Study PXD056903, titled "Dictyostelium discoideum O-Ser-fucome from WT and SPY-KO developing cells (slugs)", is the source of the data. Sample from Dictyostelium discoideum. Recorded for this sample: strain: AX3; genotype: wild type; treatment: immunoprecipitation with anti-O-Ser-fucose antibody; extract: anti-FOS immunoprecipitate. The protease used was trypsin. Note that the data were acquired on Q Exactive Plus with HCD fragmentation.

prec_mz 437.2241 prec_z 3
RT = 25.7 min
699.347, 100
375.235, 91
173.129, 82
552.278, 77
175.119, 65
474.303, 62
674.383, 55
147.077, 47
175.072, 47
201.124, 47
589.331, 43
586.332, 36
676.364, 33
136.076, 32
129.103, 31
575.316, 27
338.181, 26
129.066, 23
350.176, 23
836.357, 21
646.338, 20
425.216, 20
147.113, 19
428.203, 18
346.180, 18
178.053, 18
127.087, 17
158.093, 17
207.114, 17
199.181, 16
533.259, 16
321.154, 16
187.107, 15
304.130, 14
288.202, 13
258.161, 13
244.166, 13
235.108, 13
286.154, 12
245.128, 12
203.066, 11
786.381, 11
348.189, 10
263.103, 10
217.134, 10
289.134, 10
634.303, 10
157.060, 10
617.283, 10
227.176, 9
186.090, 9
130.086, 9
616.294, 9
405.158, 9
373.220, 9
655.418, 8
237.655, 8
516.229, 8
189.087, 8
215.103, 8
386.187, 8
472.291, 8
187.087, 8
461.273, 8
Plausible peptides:
1) KC[Carbamidomethyl]PFTSDVSIR [99%]
Modifications: carbamidomethylation on C2
Elemental formula: C56H92N16O18S
Error: +0.6 ppm
Share of listed intensity explained: 30%
Taxon: Dictyostelium discoideum
Measured neutral mass: 1308.650 Da
Residues the ladder does not order: K1-C2
Peak identities: 158.093: y1-NH3 | 175.119: y1 | 237.655: y4^2 | 288.202: y2 | 289.134: b2 | 346.180: internal-PFT | 375.235: y3 | 386.187: b3 | 405.158: internal-C[Carbamidomethyl]PF | 474.303: y4 | 516.229: b4-NH3 | 533.259: b4 | 589.331: y5 | 616.294: b5-H2O | 617.283: b5-NH3 | 634.303: b5 | 676.364: y6 | 836.357: b7